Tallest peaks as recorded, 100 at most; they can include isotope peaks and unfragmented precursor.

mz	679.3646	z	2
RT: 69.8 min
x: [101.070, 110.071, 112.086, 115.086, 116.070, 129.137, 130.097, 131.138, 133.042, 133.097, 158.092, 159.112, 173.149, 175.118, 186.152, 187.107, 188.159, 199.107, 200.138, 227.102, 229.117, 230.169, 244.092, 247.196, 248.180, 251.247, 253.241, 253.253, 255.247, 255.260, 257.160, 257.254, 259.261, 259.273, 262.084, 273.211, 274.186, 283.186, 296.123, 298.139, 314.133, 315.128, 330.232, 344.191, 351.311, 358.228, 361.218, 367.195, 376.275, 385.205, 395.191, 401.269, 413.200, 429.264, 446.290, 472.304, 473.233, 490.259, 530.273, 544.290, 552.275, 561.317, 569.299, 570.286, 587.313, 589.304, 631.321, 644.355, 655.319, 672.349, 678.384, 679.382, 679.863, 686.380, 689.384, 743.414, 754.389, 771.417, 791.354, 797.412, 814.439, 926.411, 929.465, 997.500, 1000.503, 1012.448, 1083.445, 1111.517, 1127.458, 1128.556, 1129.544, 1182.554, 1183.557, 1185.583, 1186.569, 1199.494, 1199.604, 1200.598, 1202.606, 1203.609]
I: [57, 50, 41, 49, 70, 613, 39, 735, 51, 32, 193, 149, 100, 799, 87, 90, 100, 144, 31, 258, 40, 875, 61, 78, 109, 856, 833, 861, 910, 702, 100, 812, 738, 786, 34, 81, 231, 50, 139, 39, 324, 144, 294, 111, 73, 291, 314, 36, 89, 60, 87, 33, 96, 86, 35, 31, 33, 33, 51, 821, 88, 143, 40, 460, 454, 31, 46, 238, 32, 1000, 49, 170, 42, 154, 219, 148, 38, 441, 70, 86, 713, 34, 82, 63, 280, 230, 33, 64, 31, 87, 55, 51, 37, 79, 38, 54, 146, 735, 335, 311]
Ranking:
  (tmt)-QADQVPESVR - 99%
PTMs: a TMT 6/10/11-plex tag on the N-terminus
Precursor mass error: -4.0 ppm
Bonds covered: 9 of 9
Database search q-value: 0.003
Protein match: Vitellogenin (MGAL_10B083961, A0A8B6F3S5)
Protein positions: 829-838
Species: Mytilus galloprovincialis
Observed mass: 1356.715 Da
Specificity: one end was not made by the enzyme
Residues whose order the peaks leave open: none
Explained peaks: 175.12 [y1], 274.19 [y2], 361.22 [y3], 490.26 [y4], 587.31 [y5], 686.38 [y6], 814.44 [y7], 929.47 [y8], 1000.50 [y9], 358.23 [b1], 429.26 [b2], 544.29 [b3], 672.35 [b4], 771.42 [b5], 158.09 [y1-NH3], 257.16 [y2-NH3], 344.19 [y3-NH3], 473.23 [y4-NH3], 569.30 [y5-H2O], 570.29 [y5-NH3], 797.41 [y7-NH3], 655.32 [b4-NH3], 754.39 [b5-NH3], 330.23 [a1], 401.27 [a2], 644.36 [a4], 296.12 [internal-PES-H2O], 314.13 [internal-PES], 315.13 [internal-ADQ], 413.20 [internal-VPES], 101.07 [imm Q], 112.09 [imm R-NH3], 230.17 [cleaved tag], 129.14 [reporter], 131.14 [reporter]

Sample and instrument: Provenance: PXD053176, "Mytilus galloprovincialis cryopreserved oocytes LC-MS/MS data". The biological source of the sample is Mytilus galloprovincialis. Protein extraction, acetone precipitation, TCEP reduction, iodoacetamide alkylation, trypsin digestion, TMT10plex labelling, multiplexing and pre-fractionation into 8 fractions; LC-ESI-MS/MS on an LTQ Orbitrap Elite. The sample: material: oocytes; multiplexed conditions: seawater control, DMSO 1.5 M, ethylene glycol 1.5 M, each cryoprotectant with flash freezing or monitored slow freezing; fraction: 1. Protease used: trypsin. Spectra were acquired on LTQ Orbitrap Elite.